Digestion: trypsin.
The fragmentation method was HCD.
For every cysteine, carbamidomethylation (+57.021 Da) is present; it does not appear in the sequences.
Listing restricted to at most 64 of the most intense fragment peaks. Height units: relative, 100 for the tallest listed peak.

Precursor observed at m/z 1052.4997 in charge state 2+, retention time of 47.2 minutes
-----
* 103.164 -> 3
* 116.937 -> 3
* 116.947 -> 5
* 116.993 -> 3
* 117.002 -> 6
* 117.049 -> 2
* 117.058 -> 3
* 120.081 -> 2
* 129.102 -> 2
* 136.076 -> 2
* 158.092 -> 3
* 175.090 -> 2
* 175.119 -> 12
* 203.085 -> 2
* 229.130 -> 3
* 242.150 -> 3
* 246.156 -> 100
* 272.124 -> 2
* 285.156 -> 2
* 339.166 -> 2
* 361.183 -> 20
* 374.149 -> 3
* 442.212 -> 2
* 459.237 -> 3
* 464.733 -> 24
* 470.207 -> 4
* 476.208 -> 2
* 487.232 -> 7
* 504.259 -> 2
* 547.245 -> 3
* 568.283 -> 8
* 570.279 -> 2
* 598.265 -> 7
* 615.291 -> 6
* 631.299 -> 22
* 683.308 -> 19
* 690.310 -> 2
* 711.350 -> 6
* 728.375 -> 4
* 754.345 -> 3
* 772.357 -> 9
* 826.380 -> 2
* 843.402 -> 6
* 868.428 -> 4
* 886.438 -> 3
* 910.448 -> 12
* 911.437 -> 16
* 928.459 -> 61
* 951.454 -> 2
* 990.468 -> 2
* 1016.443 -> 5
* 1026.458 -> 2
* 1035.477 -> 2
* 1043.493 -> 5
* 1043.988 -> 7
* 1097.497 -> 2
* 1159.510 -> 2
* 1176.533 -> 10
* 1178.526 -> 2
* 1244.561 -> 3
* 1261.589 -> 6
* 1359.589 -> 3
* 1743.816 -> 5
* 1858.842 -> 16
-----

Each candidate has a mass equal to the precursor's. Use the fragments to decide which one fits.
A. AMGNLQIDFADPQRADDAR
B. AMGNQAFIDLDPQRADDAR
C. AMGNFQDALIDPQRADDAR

Answer: A (AMGNLQIDFADPQRADDAR). Counting the matched b and y ions gives 20 for A, 13 for B and 14 for C.

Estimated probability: 0.99
Assignments: imm(F) = 120.081, y1-NH3 = 158.092, a2 = 175.090, y1 = 175.119, b2 = 203.085, y2-NH3 = 229.130, int LQ = 242.150, y2 = 246.156, int GNL = 285.156, y3 = 361.183, b4 = 374.149, a5 = 459.237, b5-NH3 = 470.207, y4 = 476.208, b5 = 487.232, y5 = 547.245, int PQRAD = 568.283, b6-NH3 = 598.265, b6 = 615.291, y11^2 = 631.299, int PQRADD = 683.308, b7-NH3 = 711.350, b7 = 728.375, b8-NH3 = 826.380, b8 = 843.402, y8-H2O = 910.448, y8-NH3 = 911.437, y8 = 928.459, y17^2 = 951.454, b9 = 990.468, y9-NH3 = 1026.458, y9 = 1043.493, precursor-NH3^2 = 1043.988, y10-NH3 = 1097.497, b11-NH3 = 1159.510, b11 = 1176.533, y11-NH3 = 1244.561, y11 = 1261.589, y12-NH3 = 1359.589, b16 = 1743.816, b17 = 1858.842